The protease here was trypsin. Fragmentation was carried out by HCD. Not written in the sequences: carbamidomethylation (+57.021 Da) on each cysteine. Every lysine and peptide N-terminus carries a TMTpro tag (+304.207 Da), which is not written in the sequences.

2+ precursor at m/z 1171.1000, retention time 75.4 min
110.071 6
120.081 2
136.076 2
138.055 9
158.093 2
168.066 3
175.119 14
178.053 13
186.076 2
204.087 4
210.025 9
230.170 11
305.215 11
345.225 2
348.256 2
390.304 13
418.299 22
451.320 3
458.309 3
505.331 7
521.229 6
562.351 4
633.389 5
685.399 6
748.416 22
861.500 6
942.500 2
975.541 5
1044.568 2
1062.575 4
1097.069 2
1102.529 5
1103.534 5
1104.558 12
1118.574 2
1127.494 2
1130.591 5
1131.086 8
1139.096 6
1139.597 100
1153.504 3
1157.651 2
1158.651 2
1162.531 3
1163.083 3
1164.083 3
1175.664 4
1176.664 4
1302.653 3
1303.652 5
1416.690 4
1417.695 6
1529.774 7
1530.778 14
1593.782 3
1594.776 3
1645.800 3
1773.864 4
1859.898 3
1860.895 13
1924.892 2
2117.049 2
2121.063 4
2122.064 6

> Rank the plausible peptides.
#1 ISGADINSICQESGM(ox)LAVR, firm

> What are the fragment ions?
* 175.119 = y1
* 345.225 = y3
* 458.309 = y4
* 1593.782 = y14
* 418.299 = b1
* 505.331 = b2
* 562.351 = b3
* 633.389 = b4
* 748.416 = b5
* 861.500 = b6
* 975.541 = b7
* 1062.575 = b8
* 1175.664 = b9
* 158.093 = y1-NH3
* 685.399 = y7-CH4SO
* 942.500 = y9-CH4SO
* 1102.529 = y10-CH4SO
* 1302.653 = y12-CH4SO
* 1416.690 = y13-CH4SO
* 1529.774 = y14-CH4SO
* 1859.898 = y18-CH4SO
* 1044.568 = b8-H2O
* 1157.651 = b9-H2O
* 390.304 = a1
* 1139.096 = parent-CH4SO^2
* 305.215 = whole tag
* 1103.534 = y10-CH4SO isotope
* 1158.651 = b9-H2O isotope
* 1176.664 = b9 isotope
* 1303.652 = y12-CH4SO isotope
* 1417.695 = y13-CH4SO isotope
* 1594.776 = y14 isotope

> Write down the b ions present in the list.
b1, b2, b3, b4, b5, b6, b7, b8 and b9.

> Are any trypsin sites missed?
Missed sites: 0.

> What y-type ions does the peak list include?
y1, y3, y4 and y14.